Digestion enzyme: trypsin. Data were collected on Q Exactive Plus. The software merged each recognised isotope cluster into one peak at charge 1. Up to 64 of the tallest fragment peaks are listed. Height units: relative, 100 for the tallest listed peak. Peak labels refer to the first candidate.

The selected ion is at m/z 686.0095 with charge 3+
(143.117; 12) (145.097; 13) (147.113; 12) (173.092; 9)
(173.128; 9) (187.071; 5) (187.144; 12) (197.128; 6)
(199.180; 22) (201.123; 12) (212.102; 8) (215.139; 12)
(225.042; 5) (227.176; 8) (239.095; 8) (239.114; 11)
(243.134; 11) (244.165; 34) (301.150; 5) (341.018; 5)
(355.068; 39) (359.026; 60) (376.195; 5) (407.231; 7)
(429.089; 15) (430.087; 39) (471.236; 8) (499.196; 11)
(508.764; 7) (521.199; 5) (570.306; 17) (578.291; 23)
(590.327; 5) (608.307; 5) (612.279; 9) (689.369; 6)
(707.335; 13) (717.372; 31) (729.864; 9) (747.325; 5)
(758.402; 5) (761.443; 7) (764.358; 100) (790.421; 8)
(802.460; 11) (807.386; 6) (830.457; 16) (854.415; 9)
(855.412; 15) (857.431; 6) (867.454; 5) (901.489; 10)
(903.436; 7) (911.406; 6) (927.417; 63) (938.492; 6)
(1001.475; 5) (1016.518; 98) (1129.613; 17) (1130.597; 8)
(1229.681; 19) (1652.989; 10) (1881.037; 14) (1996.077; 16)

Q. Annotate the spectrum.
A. 147.113: y1 +K, 244.165: y2 +P, 407.231: y3 +Y, 578.291: y5 +GN, 707.335: y6 +E, 764.358: y7 +G, 927.417: y8 +Y, 471.236: b4, 570.306: b5 +V, 717.372: b6 +F, 830.457: b7 +I, 901.489: b8 +A, 1016.518: b9 +D, 508.764: b9++, 1129.613: b10 +I, 747.325: y7-NH3, 143.117: a2, 802.460: a7, 187.071: internal AD

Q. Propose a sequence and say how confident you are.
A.
* LGYHVFIADIYGEGNYPK (99%)

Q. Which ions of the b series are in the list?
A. b4, b5, b6, b7, b8, b9 and b10.